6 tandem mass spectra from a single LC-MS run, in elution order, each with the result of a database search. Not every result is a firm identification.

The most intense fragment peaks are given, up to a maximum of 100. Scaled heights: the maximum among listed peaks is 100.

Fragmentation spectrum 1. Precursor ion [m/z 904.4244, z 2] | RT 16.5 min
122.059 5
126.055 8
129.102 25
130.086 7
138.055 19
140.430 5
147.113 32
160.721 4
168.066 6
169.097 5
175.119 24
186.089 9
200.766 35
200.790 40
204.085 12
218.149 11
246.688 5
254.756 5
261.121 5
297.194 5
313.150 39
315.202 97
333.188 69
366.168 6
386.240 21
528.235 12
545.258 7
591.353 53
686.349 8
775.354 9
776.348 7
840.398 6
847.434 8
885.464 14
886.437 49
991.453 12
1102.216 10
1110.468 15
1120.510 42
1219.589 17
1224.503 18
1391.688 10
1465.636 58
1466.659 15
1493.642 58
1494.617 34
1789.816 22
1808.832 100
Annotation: 147.11 [y1 +K], 218.15 [y2 +A], 315.20 [y3 +P], 386.24 [y4 +A], 1120.51 [y11], 1219.59 [y12 +V], 1391.69 [y14 +TA], 186.09 [b2 +AN], 1110.47 [b12], 1224.50 [b13 +N], 1493.64 [b16 +PTA], 129.10 [y1-H2O], 130.09 [y1-NH3], 297.19 [y3-H2O], 313.15 [internal-NPT]
Peptide matches:
1. ANSGSTAVEAAENPTAPAK + a sodium ion in place of a proton (+21.982 Da) (site open) (fairly high, 90%)

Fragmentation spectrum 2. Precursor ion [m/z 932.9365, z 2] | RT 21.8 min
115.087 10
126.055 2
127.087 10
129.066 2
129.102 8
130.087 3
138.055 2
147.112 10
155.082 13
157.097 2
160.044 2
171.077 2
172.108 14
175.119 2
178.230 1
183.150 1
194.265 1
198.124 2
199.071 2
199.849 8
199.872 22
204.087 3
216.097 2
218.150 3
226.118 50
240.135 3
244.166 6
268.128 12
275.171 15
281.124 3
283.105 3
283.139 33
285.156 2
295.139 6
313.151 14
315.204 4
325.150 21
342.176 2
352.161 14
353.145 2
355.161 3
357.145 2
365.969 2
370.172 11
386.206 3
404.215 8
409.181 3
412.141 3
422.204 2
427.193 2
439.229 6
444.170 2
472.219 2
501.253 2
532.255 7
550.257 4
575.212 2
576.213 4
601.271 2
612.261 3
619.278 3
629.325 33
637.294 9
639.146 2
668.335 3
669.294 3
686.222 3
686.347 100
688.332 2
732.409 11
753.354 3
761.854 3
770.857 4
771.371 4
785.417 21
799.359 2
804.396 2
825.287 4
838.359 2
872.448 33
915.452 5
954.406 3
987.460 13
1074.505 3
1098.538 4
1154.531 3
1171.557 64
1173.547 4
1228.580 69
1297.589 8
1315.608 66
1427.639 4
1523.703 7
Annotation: 147.11 [y1 +K], 218.15 [y2 +A], 275.17 [y3 +G], 404.22 [y4 +E], 629.33 [y6 +PQ], 686.35 [y7 +G], 785.42 [y8 +V], 872.45 [y9 +S], 1074.51 [y11 +SD], 1171.56 [y12 +P], 1228.58 [y13 +G], 1315.61 [y14 +S], 1523.70 [y16 +PQ(-17.03)], 285.16 [b3 +ANV], 342.18 [b4 +G], 439.23 [b5 +P], 550.26 [b6 +Q(-17.03)], 637.29 [b7 +S], 129.10 [y1-H2O], 130.09 [y1-NH3], 386.21 [y4-H2O], 668.34 [y7-H2O], 1154.53 [y12-NH3], 753.35 [y16-H2O^2], 268.13 [b3-NH3], 325.15 [b4-NH3], 422.20 [b5-NH3], 532.26 [b6-H2O], 619.28 [b7-H2O], 127.09 [internal-GP-CO], 129.07 [internal-GA], 155.08 [internal-GP], 157.10 [internal-VG], 171.08 [internal-Q(-17.03)S-CO], 198.12 [internal-PQ-CO], 199.07 [internal-Q(-17.03)S], 226.12 [internal-PQ], 283.14 [internal-GPQ], 353.15 [internal-GPQ(-17.03)S], 355.16 [internal-PQE]
Peptide matches:
1. ANVGPQ(-17.03)SGPSDSVGPQEGAK (medium, 65%)
2. AN(-17.03)VGPQSGPSDSVGPQEGAK (very low, 10%)
3. another sequence or form (very low, 25%)
These differ only in where the modification sits.

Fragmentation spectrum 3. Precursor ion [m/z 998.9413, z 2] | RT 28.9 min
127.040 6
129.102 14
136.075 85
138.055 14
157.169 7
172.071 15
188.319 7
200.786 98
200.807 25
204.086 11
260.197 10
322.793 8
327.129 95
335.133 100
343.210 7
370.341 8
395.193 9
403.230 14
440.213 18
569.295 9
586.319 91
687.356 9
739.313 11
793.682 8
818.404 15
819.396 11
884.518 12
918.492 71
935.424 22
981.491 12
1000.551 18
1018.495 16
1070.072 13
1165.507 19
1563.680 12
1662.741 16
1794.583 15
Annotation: 403.23 [y4], 818.40 [y8], 1563.68 [y15], 1662.74 [y16 +V], 172.07 [b2 +NG], 335.13 [b3 +Y], 129.10 [y1-H2O], 136.08 [imm Y]
Peptide matches:
1. NGYVDADDESLSN(+0.98)NVNAAK (low, 45%)
2. NGYVDADDESLSNN(+0.98)VNAAK (low, 40%)
3. another sequence or form (very low, 15%)
These differ only in where the modification sits.

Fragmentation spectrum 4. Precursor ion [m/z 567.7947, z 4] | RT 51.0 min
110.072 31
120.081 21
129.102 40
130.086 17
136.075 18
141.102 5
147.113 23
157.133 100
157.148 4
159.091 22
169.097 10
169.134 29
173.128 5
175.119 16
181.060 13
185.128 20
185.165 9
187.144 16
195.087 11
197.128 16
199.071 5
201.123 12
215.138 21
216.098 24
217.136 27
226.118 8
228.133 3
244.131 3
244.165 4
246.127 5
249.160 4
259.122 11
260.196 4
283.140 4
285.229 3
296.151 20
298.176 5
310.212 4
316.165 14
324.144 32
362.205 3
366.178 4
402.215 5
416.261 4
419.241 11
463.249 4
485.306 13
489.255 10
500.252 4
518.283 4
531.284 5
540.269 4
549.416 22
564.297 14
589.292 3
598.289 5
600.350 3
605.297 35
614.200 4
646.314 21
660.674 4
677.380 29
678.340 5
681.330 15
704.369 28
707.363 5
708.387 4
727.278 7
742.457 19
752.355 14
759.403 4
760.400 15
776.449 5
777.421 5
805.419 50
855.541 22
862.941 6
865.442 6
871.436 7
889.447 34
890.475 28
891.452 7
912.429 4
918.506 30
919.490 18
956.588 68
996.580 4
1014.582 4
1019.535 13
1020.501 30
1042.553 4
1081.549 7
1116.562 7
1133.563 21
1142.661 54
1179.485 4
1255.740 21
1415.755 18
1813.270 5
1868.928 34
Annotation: 147.11 [y1 +K], 485.31 [y5], 742.46 [y7 +TR], 855.54 [y8 +L], 956.59 [y9 +T], 1142.66 [y10 +W], 1255.74 [y11 +L], 1415.76 [y12 +C(+57.02)], 708.39 [y12^2], 518.28 [y13^3 +H], 805.42 [y14^2 +G], 862.94 [y15^2 +N(+0.98)], 891.45 [y16^2 +G], 1868.93 [y17 +S], 185.13 [b2 +AI], 129.10 [y1-H2O], 130.09 [y1-NH3], 201.12 [y2-NH3], 157.13 [a2], 244.17 [a3], 110.07 [imm H], 159.09 [imm W]
Peptide matches:
1. AISQSGN(+0.98)GHC(+57.02)LWTLTRPGLAK (fairly high, 95%)
Precursor mass error: +0.7 ppm
Intensity explained: 40%

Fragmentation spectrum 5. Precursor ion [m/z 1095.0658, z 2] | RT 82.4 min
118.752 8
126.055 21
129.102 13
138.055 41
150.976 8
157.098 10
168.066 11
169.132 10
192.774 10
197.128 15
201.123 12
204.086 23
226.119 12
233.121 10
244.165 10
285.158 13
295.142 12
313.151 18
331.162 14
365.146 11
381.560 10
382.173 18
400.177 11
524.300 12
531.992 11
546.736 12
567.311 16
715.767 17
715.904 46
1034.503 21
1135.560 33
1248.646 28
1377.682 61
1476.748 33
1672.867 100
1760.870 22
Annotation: 524.30 [y4], 1034.50 [y9], 1135.56 [y10 +T], 1248.65 [y11 +L], 1377.68 [y12 +E], 1476.75 [y13 +V], 1672.87 [y15 +PV], 157.10 [b2 +VG], 331.16 [b4 +SS], 226.12 [b3-H2O], 313.15 [b4-H2O], 129.10 [a2], 169.13 [internal-PV-CO], 197.13 [internal-PV], 382.17 [internal-N(-17.03)NGL]
Peptide matches:
1. VGSSVSPVVELTEN(-17.03)NGLYTLK (very low, 20%)
2. VGSSVSPVVELTENN(-17.03)GLYTLK (very low, 20%)
3. another sequence or form (low, 60%)
These differ only in where the modification sits.

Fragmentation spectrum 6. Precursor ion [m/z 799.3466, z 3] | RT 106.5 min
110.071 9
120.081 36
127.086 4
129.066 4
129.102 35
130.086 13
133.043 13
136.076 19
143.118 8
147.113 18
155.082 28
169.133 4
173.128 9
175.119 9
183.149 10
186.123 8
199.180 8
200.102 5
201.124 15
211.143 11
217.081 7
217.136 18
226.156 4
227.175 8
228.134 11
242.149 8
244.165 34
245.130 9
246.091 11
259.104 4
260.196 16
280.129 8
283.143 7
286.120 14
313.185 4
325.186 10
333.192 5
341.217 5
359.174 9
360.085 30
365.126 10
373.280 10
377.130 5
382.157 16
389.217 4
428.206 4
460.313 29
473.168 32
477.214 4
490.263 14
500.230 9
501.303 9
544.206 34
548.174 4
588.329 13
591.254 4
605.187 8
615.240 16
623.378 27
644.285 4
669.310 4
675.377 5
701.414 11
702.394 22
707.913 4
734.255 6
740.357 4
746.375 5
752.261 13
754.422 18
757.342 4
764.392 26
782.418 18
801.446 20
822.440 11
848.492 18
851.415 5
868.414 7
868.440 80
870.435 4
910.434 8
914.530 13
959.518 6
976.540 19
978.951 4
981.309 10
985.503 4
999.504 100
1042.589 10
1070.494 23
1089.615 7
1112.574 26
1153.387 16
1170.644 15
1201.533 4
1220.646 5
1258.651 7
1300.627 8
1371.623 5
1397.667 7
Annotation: 147.11 [y1 +K], 260.20 [y2 +L], 373.28 [y3 +L], 460.31 [y4 +S], 623.38 [y5 +Y], 754.42 [y6 +M], 999.50 [y8 +MN], 1112.57 [y9 +I], 1300.63 [y11 +GM], 548.17 [b5], 605.19 [b6 +G], 752.26 [b7 +F], 1153.39 [b11], 129.10 [y1-H2O], 130.09 [y1-NH3], 734.26 [b7-H2O], 981.31 [b9-H2O], 286.12 [internal-PGM], 359.17 [internal-IMN], 365.13 [internal-C(+57.02)GF], 377.13 [internal-MNM], 644.29 [internal-PGMIMN], 120.08 [imm F], 133.04 [imm C(cam)], 136.08 [imm Y]
Peptide matches:
1. N(+0.98)GSQC(+57.02)GFC(+57.02)SPGMIMNMYSLLK (fairly high, 95%)
Precursor mass error: +1.7 ppm
Intensity explained: 35%

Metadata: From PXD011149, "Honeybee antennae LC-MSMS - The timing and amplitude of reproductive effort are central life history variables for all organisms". Species sampled: Apis mellifera. Nurse bee antennae homogenized in liquid nitrogen, urea/thiourea/CHAPS lysis, trypsin digestion, high pH reversed-phase fractionation into 7 fractions; nano-LC-MS/MS on Q Exactive HF with EASY-nLC 1200; label-free quantification in PEAKS. For digestion, trypsin was used.